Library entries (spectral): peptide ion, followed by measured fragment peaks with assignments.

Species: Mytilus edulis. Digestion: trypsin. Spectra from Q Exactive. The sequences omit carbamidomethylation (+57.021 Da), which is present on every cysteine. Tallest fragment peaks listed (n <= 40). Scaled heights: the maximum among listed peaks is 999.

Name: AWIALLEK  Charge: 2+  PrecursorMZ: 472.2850
70.066 424
72.081 124
84.081 170 K-NH3 immonium
86.097 999 L/I immonium
99.055 347
120.081 58
129.102 332 y1-H2O
130.065 52
130.086 84 y1-NH3
132.081 210
143.118 536
147.112 138 y1
153.102 180
157.133 47 IA-CO internal
159.091 105 W immonium
171.112 78
185.128 160 IA internal
187.086 482
201.105 149
201.123 51
229.100 61
230.128 390 a2
242.185 47
258.122 338 b2
258.145 76 y2-H2O
272.174 47
275.207 68
276.155 158 y2
298.212 215 IAL internal
344.126 102
358.161 46
389.239 134 y3
401.149 133
427.254 58 ALLE internal
500.218 69
502.324 89 y4
573.359 205 y5
632.361 133
686.443 330 y6
745.441 50
Estimated confidence: confident

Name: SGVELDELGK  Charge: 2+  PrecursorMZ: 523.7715
84.081 464 K-NH3 immonium
86.096 89 L/I immonium
102.055 41 E immonium
129.102 999 y1-H2O
130.086 211 y1-NH3
147.112 304 y1
184.108 71
198.122 50
209.091 214
215.138 41 EL-CO internal
226.118 268 b3-H2O
227.102 41
240.133 35
243.133 38 EL internal
244.128 118 b3
245.076 43 DE internal
246.180 89
286.138 60 GVE internal
316.112 97
317.217 134 y3
355.159 103 b4-H2O
358.158 37 ELD internal
369.176 22
373.169 153 b4
415.179 38 DELG internal
429.195 66
432.245 94
466.257 75
469.187 69
487.200 37 ELDE internal
514.762 40 parent-H2O++
540.227 50
543.277 37 y5-H2O
558.240 84
561.286 139 y5
674.371 257 y6
730.319 47 b7
785.404 85 y7-H2O
801.360 45
803.412 370 y7
Estimated confidence: confident